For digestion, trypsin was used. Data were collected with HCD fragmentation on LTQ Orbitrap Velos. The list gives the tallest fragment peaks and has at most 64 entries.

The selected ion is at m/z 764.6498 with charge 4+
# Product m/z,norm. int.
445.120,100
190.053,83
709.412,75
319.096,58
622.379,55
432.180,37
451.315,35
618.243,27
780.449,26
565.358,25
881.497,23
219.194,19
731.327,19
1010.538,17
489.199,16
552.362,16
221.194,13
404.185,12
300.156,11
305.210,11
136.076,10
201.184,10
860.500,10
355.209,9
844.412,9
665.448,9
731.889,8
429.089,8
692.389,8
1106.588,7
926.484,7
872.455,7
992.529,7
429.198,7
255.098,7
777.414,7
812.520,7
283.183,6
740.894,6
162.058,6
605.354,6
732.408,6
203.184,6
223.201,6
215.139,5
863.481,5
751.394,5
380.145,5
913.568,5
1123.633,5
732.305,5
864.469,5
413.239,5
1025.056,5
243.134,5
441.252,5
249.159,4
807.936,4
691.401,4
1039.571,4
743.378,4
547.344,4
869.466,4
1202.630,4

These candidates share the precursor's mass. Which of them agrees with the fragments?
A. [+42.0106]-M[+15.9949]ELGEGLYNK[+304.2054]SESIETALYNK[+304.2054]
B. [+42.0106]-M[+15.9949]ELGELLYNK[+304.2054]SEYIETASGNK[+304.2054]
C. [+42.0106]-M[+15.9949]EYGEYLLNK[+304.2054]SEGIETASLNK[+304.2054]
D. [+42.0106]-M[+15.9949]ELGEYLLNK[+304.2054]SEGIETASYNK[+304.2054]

Answer: B

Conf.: very high
Identified fragments:
136.076: immonium Y
162.058: a1
190.053: b1
215.139: internal EL-CO
243.134: internal EL
255.098: b2-CH4SO
283.183: y2++
300.156: internal ELG
305.210: cleaved tag
319.096: b2
355.209: y4++
380.145: internal SEY
404.185: a3
413.239: internal LGEL
429.198: internal ELGE
432.180: b3
441.252: y6++
451.315: y1
489.199: b4
565.358: y2
605.354: y3-NH3
618.243: b5
622.379: y3
691.401: y4-H2O
692.389: y4-NH3
709.412: y4
731.327: b6
743.378: y11-NH3++
777.414: b10++
780.449: y5
844.412: b7
863.481: y6-H2O
864.469: y6-NH3
881.497: y6
992.529: y7-H2O
1010.538: y7
1025.056: y13++
1106.588: y14++
1123.633: y8
Looks chimeric with: [+304.2054]-ELLAEYQDLTFLTK[+304.2054], 3+, precursor 764.77. Ions: b2 547.344, y2 552.362, y3 665.448, y4 812.520, b5 860.500, y5 913.568